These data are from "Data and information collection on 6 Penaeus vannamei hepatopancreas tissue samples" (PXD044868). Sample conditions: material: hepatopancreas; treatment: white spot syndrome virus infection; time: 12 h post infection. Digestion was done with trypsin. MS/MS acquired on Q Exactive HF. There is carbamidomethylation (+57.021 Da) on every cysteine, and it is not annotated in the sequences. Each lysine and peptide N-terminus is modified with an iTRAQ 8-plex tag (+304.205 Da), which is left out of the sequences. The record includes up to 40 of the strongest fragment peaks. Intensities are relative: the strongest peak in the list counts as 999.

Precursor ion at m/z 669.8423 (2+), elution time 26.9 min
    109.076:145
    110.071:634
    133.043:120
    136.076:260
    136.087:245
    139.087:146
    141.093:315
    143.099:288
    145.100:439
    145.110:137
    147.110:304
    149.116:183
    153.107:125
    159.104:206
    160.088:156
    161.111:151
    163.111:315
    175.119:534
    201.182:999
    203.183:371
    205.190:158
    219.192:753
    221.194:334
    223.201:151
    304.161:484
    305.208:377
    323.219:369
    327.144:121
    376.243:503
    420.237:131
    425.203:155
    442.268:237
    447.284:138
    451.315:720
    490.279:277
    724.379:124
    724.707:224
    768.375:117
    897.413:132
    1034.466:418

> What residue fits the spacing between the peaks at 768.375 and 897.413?
The residue matching the gap of 129.038 is glutamate (E), residue mass 129.043.

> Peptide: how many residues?
It has 8 residues.

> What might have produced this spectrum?
HEYDIMAR, probability 0.95

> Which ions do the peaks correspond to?
110.071 imm(H); 136.076 imm(Y); 175.119 y1; 425.203 b4 2+; 442.268 b1; 490.279 y4; 768.375 y6; 897.413 y7

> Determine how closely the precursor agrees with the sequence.
Compared with the calculated m/z (669.8425), the error amounts to -0.3 ppm.